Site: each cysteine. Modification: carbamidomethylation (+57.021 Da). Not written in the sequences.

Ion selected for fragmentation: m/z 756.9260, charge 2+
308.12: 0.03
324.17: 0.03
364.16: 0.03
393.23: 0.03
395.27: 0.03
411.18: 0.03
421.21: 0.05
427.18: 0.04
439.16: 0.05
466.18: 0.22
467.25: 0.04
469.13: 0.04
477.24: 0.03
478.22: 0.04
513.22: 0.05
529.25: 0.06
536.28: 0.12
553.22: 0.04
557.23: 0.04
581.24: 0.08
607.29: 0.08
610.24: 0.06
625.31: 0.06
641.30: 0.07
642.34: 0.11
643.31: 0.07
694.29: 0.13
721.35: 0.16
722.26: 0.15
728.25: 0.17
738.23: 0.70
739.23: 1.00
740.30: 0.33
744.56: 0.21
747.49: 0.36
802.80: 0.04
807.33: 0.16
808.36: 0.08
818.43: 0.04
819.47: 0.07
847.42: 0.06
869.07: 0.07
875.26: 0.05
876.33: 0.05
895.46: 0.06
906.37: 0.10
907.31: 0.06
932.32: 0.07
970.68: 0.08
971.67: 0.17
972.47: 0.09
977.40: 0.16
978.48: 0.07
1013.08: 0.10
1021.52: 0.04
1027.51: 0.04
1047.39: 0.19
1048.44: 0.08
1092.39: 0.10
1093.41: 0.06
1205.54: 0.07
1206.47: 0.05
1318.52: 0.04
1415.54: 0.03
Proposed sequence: PPLLDAVLIDYQR
Match probability: 0.99
Competing matches: none found
PTMs: none
Chemical formula: C70H113N17O20
Intensity explained: 36%
Source protein: Exportin-1 (XPO1, O14980)
Location: 778-790
Protein's organism: Homo sapiens
Neutral mass: 1511.837 Da
Specificity: one end was not made by the enzyme
What each peak is: 308.12 -> b3; 393.23 -> a4; 421.21 -> b4; 466.18 -> y3; 467.25 -> y3 M+1; 536.28 -> b5; 581.24 -> y4; 607.29 -> b6; 694.29 -> y5; 747.49 -> precursor-H2O 2+; 807.33 -> y6; 808.36 -> y6 M+1; 819.47 -> b8; 906.37 -> y7; 907.31 -> y7 M+1; 932.32 -> b9; 977.40 -> y8; 978.48 -> y8 M+1; 1047.39 -> b10; 1048.44 -> b10 M+1; 1092.39 -> y9; 1093.41 -> y9 M+1; 1205.54 -> y10; 1206.47 -> y10 M+1; 1318.52 -> y11

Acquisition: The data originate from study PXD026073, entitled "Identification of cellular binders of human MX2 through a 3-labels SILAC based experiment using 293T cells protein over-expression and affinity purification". The sample derives from Homo sapiens. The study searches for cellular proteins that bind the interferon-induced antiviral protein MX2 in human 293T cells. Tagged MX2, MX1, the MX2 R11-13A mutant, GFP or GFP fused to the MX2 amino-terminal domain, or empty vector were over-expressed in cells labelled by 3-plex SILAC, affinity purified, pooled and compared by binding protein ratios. Sample conditions: strain: 293T; material: cell lysate; extract: streptavidin affinity purification. Proteolysis: trypsin. The data come from LTQ Orbitrap Velos. Expect fragment mass errors of up to 0.5 m/z.